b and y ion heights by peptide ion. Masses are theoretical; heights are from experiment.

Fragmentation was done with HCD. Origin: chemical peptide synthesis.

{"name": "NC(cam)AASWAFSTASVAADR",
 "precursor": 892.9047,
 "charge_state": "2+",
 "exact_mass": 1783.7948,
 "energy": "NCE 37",
 "ions": [[175.119, 92, "y1+"], [275.081, 100, "b2+"], [290.146, 6, "y2+"], [346.118, 75, "b3+"], [361.183, 9, "y3+"], [417.155, 12, "b4+"], [432.220, 20, "y4+"], [531.289, 7, "y5+"], [618.321, 20, "y6+"], [689.358, 21, "y7+"], [790.405, 18, "y8+"], [877.437, 45, "y9+"], [1024.506, 67, "y10+"], [1095.543, 73, "y11+"], [1281.622, 35, "y12+"], [1368.654, 40, "y13+"], [1439.691, 20, "y14+"], [1510.729, 10, "y15+"]]}

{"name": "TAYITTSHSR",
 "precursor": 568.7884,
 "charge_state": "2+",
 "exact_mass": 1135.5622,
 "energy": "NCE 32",
 "ions": [[173.092, 26, "b2+"], [175.119, 6, "y1+"], [262.151, 5, "y2+"], [336.155, 42, "b3+"], [344.672, 9, "y6++"], [399.210, 4, "y3+"], [401.214, 10, "y7++"], [449.239, 5, "b4+"], [482.746, 27, "y8++"], [486.242, 12, "y4+"], [518.265, 9, "y9++"], [587.290, 25, "y5+"], [688.337, 100, "y6+"], [801.421, 46, "y7+"], [964.485, 33, "y8+"]]}

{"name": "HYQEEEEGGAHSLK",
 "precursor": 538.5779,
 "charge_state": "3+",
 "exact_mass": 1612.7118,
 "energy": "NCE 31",
 "ions": [[147.113, 28, "y1+"], [242.648, 5, "y4++"], [260.197, 6, "y2+"], [279.619, 4, "b4++"], [301.130, 33, "b2+"], [306.677, 15, "y6++"], [335.188, 33, "y7++"], [344.140, 15, "b5++"], [347.229, 19, "y3+"], [399.709, 14, "y8++"], [408.662, 5, "b6++"], [429.188, 27, "b3+"], [464.230, 5, "y9++"], [484.288, 13, "y4+"], [555.325, 7, "y5+"], [558.231, 65, "b4+"], [612.346, 25, "y6+"], [657.302, 10, "y12++"], [669.368, 100, "y7+"], [677.768, 9, "b12++"], [687.273, 67, "b5+"], [734.310, 8, "b13++"], [738.834, 10, "y13++"], [798.410, 41, "y8+"], [816.316, 56, "b6+"]]}

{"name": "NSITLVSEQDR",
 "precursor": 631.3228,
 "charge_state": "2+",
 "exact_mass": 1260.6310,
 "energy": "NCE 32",
 "ions": [[175.119, 13, "y1+"], [202.082, 23, "b2+"], [290.146, 2, "y2+"], [315.166, 22, "b3+"], [416.214, 9, "b4+"], [418.204, 7, "y3+"], [529.298, 1, "b5+"], [547.247, 10, "y4+"], [634.279, 55, "y5+"], [733.348, 56, "y6+"], [846.432, 37, "y7+"], [947.479, 100, "y8+"], [1060.563, 17, "y9+"], [1147.595, 2, "y10+"]]}

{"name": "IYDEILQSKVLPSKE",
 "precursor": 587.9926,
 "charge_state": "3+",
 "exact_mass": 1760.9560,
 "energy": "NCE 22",
 "ions": [[148.060, 2, "y1+"], [230.624, 1, "y4++"], [276.155, 2, "y2+"], [277.155, 20, "b2+"], [392.182, 3, "b3+"], [444.263, 1, "y8++"], [460.240, 10, "y4+"], [508.293, 2, "y9++"], [521.224, 2, "b4+"], [545.793, 1, "b9++"], [564.835, 7, "y10++"], [573.324, 4, "y5+"], [595.327, 3, "b10++"], [621.377, 6, "y11++"], [634.308, 2, "b5+"], [651.869, 2, "b11++"], [672.393, 2, "y6+"], [685.898, 10, "y12++"], [743.412, 100, "y13++"], [743.911, 64, "b13++"], [747.392, 1, "b6+"], [824.943, 41, "y14++"], [887.520, 1, "y8+"], [1015.578, 1, "y9+"], [1090.578, 1, "b9+"], [1128.662, 1, "y10+"], [1189.646, 2, "b10+"]]}

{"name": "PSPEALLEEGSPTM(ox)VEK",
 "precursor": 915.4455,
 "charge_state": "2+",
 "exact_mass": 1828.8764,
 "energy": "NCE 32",
 "ions": [[147.113, 93, "y1+"], [185.092, 62, "b2+"], [276.155, 49, "y2+"], [482.225, 100, "b5+"], [522.259, 27, "y4+"], [595.309, 73, "b6+"], [708.393, 37, "b7+"], [720.360, 80, "y6+"], [823.403, 51, "y15++"], [864.413, 89, "y8+"], [993.456, 57, "y9+"], [1122.498, 85, "y10+"], [1235.582, 91, "y11+"], [1348.667, 36, "y12+"], [1419.704, 34, "y13+"]]}

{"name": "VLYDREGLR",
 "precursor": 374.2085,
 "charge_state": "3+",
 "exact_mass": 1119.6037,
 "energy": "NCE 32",
 "ions": [[175.119, 36, "y1+"], [213.160, 6, "b2+"], [288.203, 2, "y2+"], [315.688, 49, "y5++"], [345.224, 15, "y3+"], [373.201, 41, "y6++"], [454.733, 100, "y7++"], [474.267, 16, "y4+"], [511.275, 69, "y8++"], [745.395, 1, "y6+"]]}

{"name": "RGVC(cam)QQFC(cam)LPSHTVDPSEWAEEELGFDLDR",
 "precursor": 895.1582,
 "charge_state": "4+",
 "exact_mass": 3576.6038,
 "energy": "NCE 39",
 "ions": [[175.119, 62, "y1+"], [290.146, 7, "y2+"], [365.177, 5, "b6++"], [403.230, 45, "y3+"], [438.711, 4, "b7++"], [473.229, 8, "b4+"], [518.257, 18, "y4+"], [601.287, 4, "b5+"], [665.325, 20, "y5+"], [722.347, 100, "y6+"], [729.346, 11, "b6+"], [735.840, 11, "b12++"], [786.364, 19, "b13++"], [835.431, 38, "y7+"], [835.898, 16, "b14++"], [876.414, 11, "b7+"], [893.412, 81, "b15++"], [941.938, 5, "b16++"], [964.473, 27, "y8+"], [1036.445, 15, "b8+"], [1049.975, 26, "b18++"], [1093.516, 15, "y9+"], [1149.529, 35, "b9+"], [1222.559, 23, "y10+"], [1246.582, 6, "b10+"], [1293.596, 10, "y11+"], [1333.614, 13, "b11+"], [1470.673, 7, "b12+"], [1785.816, 7, "b15+"]]}

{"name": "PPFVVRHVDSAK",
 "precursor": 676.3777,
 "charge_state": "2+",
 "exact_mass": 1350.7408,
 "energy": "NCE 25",
 "ions": [[147.113, 11, "y1+"], [195.113, 5, "b2+"], [218.150, 5, "y2+"], [305.182, 47, "y3+"], [342.181, 4, "b3+"], [420.209, 9, "y4+"], [441.250, 8, "b4+"], [519.277, 6, "y5+"], [524.290, 17, "b9++"], [540.318, 3, "b5+"], [567.806, 7, "b10++"], [579.325, 18, "y10++"], [603.325, 45, "b11++"], [627.851, 100, "y11++"], [656.336, 7, "y6+"], [696.419, 7, "b6+"], [812.437, 5, "y7+"], [833.478, 5, "b7+"], [911.506, 9, "y8+"], [932.547, 5, "b8+"], [1010.574, 6, "y9+"], [1047.573, 46, "b9+"], [1134.605, 3, "b10+"], [1157.643, 14, "y10+"], [1205.643, 6, "b11+"], [1254.695, 9, "y11+"]]}

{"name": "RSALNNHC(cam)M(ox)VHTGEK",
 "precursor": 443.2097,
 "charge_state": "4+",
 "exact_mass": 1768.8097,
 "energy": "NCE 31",
 "ions": [[147.113, 79, "y1+"], [286.145, 14, "y5++"], [315.178, 93, "b3+"], [333.177, 35, "y3+"], [372.164, 12, "y9+++"], [397.207, 31, "b7++"], [410.178, 10, "y10+++"], [428.262, 55, "b4+"], [434.225, 100, "y4+"], [446.205, 33, "b11+++"], [477.222, 54, "b8++"], [489.213, 34, "y8++"], [498.894, 16, "b13+++"], [541.909, 62, "b14+++"], [550.740, 48, "b9++"], [557.742, 39, "y9++"], [571.283, 39, "y5+"], [656.347, 77, "b6+"]]}

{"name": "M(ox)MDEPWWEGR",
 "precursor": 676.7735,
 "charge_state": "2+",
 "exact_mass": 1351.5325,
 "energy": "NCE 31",
 "ions": [[175.119, 33, "y1+"], [232.140, 31, "y2+"], [279.083, 27, "b2+"], [361.183, 20, "y3+"], [394.110, 24, "b3+"], [547.262, 13, "y4+"], [830.394, 100, "y6+"], [959.437, 23, "y7+"], [1074.464, 40, "y8+"]]}

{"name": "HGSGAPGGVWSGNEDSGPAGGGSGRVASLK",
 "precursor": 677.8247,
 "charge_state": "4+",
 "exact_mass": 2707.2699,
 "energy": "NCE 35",
 "ions": [[147.113, 17, "y1+"], [195.088, 11, "b2+"], [254.119, 4, "b6++"], [260.197, 8, "y2+"], [282.120, 3, "b3+"], [282.630, 12, "b7++"], [311.141, 13, "b8++"], [339.141, 5, "b4+"], [347.229, 11, "y3+"], [360.675, 4, "b9++"], [386.219, 3, "y13+++"], [410.178, 75, "b5+"], [418.266, 5, "y4+"], [434.237, 1, "y15+++"], [437.759, 2, "y9++"], [453.714, 15, "b10++"], [466.270, 3, "y10++"], [494.780, 13, "y11++"], [497.230, 5, "b11++"], [507.231, 2, "b6+"], [517.334, 2, "y5+"], [530.299, 5, "y12++"], [564.253, 7, "b7+"], [578.825, 35, "y13++"], [607.336, 34, "y14++"], [621.274, 60, "b8+"], [647.284, 2, "b14++"], [650.852, 46, "y15++"], [708.365, 31, "y16++"], [720.342, 100, "b9+"], [730.457, 3, "y7+"], [772.887, 15, "y17++"], [817.489, 3, "y8+"], [829.908, 10, "y18++"], [858.419, 31, "y19++"], [874.510, 5, "y9+"], [901.935, 32, "y20++"], [906.422, 10, "b10+"], [931.532, 10, "y10+"], [988.553, 22, "y11+"], [993.454, 2, "b11+"], [994.975, 11, "y21++"], [1050.475, 2, "b12+"], [1059.591, 6, "y12+"], [1156.643, 11, "y13+"], [1213.665, 8, "y14+"], [1300.697, 6, "y15+"], [1415.724, 2, "y16+"], [1544.766, 1, "y17+"]]}

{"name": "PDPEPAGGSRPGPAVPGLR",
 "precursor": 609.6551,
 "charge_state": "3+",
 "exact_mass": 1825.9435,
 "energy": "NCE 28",
 "ions": [[175.119, 2, "y1+"], [213.087, 23, "b2+"], [310.140, 1, "b3+"], [439.182, 12, "b4+"], [442.277, 1, "y4+"], [536.235, 1, "b5+"], [582.336, 2, "y12++"], [607.272, 1, "b6+"], [610.847, 11, "y13++"], [646.365, 6, "y14++"], [694.891, 100, "y15++"], [759.413, 7, "y16++"], [807.939, 50, "y17++"], [865.453, 9, "y18++"]]}